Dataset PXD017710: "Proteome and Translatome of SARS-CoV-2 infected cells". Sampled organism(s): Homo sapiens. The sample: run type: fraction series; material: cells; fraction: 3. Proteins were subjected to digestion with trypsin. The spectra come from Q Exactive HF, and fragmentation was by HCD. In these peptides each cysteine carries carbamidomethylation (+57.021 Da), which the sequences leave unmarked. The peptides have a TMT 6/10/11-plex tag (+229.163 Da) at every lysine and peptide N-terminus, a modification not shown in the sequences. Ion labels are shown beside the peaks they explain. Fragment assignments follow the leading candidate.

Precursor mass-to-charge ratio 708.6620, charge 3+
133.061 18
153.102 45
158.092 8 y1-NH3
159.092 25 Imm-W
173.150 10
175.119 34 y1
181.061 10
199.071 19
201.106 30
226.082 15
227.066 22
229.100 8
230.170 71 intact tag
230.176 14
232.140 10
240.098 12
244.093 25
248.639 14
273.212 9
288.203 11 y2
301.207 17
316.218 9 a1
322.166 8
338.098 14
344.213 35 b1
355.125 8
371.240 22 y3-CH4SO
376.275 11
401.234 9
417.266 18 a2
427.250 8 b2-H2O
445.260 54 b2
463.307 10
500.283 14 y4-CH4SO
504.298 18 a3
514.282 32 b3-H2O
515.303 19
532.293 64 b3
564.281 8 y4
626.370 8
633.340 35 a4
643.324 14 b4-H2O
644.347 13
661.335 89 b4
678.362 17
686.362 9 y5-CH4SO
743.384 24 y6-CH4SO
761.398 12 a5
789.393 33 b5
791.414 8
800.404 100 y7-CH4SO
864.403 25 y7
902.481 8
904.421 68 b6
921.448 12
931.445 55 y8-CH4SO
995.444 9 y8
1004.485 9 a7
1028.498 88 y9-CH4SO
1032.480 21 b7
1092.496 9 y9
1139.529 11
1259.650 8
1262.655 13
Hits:
1. NTSEQDQPMGGWEM(+15.99)IR (confidence 0.99)
Chemical formula: C85[13C]4H139N24[15N]O31S2 | Theoretical neutral mass: 2122.9615 Da | Mass error: +1.3 ppm | Bonds covered: 12 of 15 | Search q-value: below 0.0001 | Source protein: Lamin-B1 (LMNB1, P20700) | Position in protein: 458-473 | Taxon: Homo sapiens | Neutral mass: 2122.964 Da | Order not fixed by the main ion series: G10-W12, E13-M14